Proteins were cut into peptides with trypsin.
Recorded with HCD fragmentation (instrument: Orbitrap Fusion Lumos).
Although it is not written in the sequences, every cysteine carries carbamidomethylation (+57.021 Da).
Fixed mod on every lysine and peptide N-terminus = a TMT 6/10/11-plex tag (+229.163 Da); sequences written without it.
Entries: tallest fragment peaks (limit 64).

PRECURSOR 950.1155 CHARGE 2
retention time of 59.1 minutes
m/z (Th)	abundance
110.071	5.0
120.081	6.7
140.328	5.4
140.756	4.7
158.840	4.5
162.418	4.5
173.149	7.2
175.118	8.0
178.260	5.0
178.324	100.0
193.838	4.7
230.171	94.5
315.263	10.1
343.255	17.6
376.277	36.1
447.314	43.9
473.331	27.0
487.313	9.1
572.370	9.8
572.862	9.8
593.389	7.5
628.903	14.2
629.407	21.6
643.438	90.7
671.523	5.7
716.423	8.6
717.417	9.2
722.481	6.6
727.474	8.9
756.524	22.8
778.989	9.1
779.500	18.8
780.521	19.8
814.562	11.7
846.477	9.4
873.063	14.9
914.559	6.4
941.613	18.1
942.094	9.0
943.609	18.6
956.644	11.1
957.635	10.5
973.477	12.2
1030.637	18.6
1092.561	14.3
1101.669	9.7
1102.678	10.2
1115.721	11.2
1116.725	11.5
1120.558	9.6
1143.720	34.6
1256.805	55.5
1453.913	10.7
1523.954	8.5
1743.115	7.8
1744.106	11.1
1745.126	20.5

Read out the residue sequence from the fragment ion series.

Precursor (2+) at m/z 950.1155: neutral mass 1898.216 Da.

y series read C-terminus first; origin at water plus a proton (19.018):
y1 376.277: +357.259 = K(+229.16)
y2 447.314: +71.037 = A
y4 643.438: +196.124 = tentatively P + V, order unknown
y5 756.524: +113.086 = L/I
y7 956.644: +200.120 = tentatively L/I + S, or T + V, order unknown
From the final y ion to the full peptide (MH+): 942.58 = a gap of unknown composition

Here is the b series, read from the N-terminus and starting from a proton (1.007):
b1 343.255: +342.248 = L/I with the terminal +229.16
b3 814.562: +471.307 = tentatively K(+229.16) + N, order unknown
b4 943.609: +129.047 = E
b5 1030.637: +87.028 = S
b6 1143.720: +113.083 = L/I
b7 1256.805: +113.085 = L/I
b(n) 1523.954: +267.149 = a gap of unknown composition
MH+ less water exceeds the last b ion by 357.26, corresponding to K(+229.16)

These steps get as far as L[gap 471.307]ESLL[gap 196.124]AK, leaving the gaps open. Each L may be isoleucine.

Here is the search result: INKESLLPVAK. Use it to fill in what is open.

- NK[+229.1629]: calculated 471.301, observed 471.307
- PV: calculated 196.121, observed 196.124
Calculated mass 1898.217 Da; observed 1898.216 Da.

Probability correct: 0.99
Fragment matches:
230.171: cleaved tag
315.263: a1
343.255: b1
376.277: y1
447.314: y2
487.313: KE internal
572.370: b6^2
628.903: b7^2
629.407: b7^2+i
643.438: y4
756.524: y5
778.989: y10^2
814.562: b3
941.613: p-NH3^2
943.609: b4
956.644: y7
1030.637: b5
1115.721: a6
1116.725: a6+i
1143.720: b6
1256.805: b7
1523.954: b10